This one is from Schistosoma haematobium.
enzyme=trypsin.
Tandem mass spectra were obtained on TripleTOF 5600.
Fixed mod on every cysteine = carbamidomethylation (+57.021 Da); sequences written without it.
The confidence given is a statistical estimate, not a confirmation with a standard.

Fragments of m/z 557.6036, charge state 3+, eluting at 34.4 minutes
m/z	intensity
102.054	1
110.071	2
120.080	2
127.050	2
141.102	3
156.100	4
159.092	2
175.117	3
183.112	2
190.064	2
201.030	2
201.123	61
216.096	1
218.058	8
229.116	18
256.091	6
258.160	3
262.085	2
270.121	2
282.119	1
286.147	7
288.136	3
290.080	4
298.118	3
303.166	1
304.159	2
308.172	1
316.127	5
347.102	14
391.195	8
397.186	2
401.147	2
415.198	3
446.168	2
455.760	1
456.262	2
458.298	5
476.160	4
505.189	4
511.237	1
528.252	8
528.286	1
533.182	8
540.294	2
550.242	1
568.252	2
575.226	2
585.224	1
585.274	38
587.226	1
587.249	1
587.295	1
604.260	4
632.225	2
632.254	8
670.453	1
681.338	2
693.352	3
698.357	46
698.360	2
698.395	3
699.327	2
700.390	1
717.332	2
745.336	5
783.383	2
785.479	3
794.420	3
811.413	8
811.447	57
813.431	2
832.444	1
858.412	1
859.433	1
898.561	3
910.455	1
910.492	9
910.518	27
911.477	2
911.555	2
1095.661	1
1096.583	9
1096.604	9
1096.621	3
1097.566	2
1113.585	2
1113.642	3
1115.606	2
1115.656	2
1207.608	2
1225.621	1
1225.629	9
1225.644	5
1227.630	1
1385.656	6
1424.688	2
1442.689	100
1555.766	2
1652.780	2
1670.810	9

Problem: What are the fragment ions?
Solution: 175.117 y1, 304.159 y2, 391.195 y3, 528.252 y4, 585.274 y5, 698.357 y6, 811.447 y7, 910.518 y8, 455.760 y8^2, 1096.583 y9, 1225.629 y10, 1385.656 y11, 1442.689 y12, 1555.766 y13, 229.116 b2, 446.168 b4, 286.147 y2-H2O, 568.252 y5-NH3, 681.338 y6-NH3, 794.420 y7-NH3, 540.294 y9-NH3^2, 1207.608 y10-H2O, 1424.688 y12-H2O, 201.123 a2, 190.064 GC-CO internal, 218.058 GC internal, 262.085 CE-CO internal, 282.119 GHS internal, 288.136 EW-CO internal, 290.080 CE internal, 298.118 EW-H2O internal, 308.172 LGH internal, 316.127 EW internal, 347.102 GCE internal, 397.186 EWV-H2O internal, 415.198 EWV internal, 476.160 CEW internal, 533.182 GCEW internal, 575.226 CEWV internal, 102.054 Imm-E, 110.071 Imm-H, 159.092 Imm-W

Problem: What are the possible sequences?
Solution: {"DIGCEWVILGHSER": 0.99}

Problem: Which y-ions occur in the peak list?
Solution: y1, y2, y3, y4, y5, y6, y7, y8, y9, y10, y11, y12 and y13.

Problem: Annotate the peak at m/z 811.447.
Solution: The ion y7 accounts for m/z 811.447: the last 7 residues (ILGHSER), charge 1+.